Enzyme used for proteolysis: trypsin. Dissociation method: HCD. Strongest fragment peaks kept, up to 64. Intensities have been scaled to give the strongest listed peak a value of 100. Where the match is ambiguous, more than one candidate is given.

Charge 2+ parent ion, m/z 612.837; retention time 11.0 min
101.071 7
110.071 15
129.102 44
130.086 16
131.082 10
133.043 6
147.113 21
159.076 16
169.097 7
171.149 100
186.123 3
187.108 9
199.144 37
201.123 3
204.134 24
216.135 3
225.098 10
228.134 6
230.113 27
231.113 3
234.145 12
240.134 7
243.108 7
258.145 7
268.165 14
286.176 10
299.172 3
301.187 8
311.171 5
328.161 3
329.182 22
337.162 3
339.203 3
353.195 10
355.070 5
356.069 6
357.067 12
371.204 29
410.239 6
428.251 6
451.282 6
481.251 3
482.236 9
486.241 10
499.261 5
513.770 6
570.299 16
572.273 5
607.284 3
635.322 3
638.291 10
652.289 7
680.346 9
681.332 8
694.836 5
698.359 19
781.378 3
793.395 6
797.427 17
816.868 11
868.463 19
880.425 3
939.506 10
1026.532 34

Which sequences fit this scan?
VVSAAVQAQHSK
Chance of being right: 0.99

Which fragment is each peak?
147.113 (y1), 234.145 (y2), 371.204 (y3), 499.261 (y4), 570.299 (y5), 698.359 (y6), 797.427 (y7), 868.463 (y8), 939.506 (y9), 1026.532 (y10), 513.770 (y10(2+)), 199.144 (b2), 286.176 (b3), 428.251 (b5), 129.102 (y1-18), 130.086 (y1-17), 216.135 (y2-18), 353.195 (y3-18), 481.251 (y4-18), 482.236 (y4-17), 680.346 (y6-18), 681.332 (y6-17), 268.165 (b3-18), 339.203 (b4-18), 410.239 (b5-18), 171.149 (a2), 131.082 (internal SA-28), 159.076 (internal SA), 169.097 (internal VS-18), 187.108 (internal VS), 225.098 (internal HS), 228.134 (internal VQ), 230.113 (internal SAA), 240.134 (internal VSA-18), 258.145 (internal VSA), 299.172 (internal AVQ), 328.161 (internal QAQ), 329.182 (internal VSAA), 337.162 (internal AQH), 101.071 (immonium Q), 110.071 (immonium H)

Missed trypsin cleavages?
Zero missed sites.

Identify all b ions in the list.
b2, b3 and b5.

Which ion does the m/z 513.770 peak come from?
The annotation at m/z 513.770 is y10(2+), which stands for the last 10 residues (SAAVQAQHSK), charge 2+.